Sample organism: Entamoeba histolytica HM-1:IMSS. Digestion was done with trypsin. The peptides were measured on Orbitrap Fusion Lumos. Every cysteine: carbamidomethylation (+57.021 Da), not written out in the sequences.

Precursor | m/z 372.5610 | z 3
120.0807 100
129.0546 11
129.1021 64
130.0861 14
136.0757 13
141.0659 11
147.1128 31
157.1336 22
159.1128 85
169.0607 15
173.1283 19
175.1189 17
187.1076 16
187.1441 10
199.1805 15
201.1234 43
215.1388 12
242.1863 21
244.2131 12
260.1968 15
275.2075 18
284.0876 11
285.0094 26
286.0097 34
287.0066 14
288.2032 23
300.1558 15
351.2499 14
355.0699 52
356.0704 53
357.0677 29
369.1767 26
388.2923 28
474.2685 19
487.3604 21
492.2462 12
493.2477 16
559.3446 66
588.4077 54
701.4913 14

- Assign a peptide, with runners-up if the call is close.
  EGDIITVLKK (very high)

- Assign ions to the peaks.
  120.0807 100 n/a
129.0546 11 n/a
129.1021 64 y1-H2O
130.0861 14 y1-NH3
136.0757 13 n/a
141.0659 11 n/a
147.1128 31 y1
157.1336 22 n/a
159.1128 85 n/a
169.0607 15 b2-H2O
173.1283 19 n/a
175.1189 17 n/a
187.1076 16 n/a
187.1441 10 n/a
199.1805 15 n/a
201.1234 43 n/a
215.1388 12 n/a
242.1863 21 n/a
244.2131 12 n/a
260.1968 15 n/a
275.2075 18 y2
284.0876 11 b3-H2O
285.0094 26 n/a
286.0097 34 n/a
287.0066 14 n/a
288.2032 23 n/a
300.1558 15 n/a
351.2499 14 y6²⁺
355.0699 52 n/a
356.0704 53 n/a
357.0677 29 n/a
369.1767 26 n/a
388.2923 28 y3
474.2685 19 n/a
487.3604 21 y4
492.2462 12 n/a
493.2477 16 n/a
559.3446 66 n/a
588.4077 54 y5
701.4913 14 y6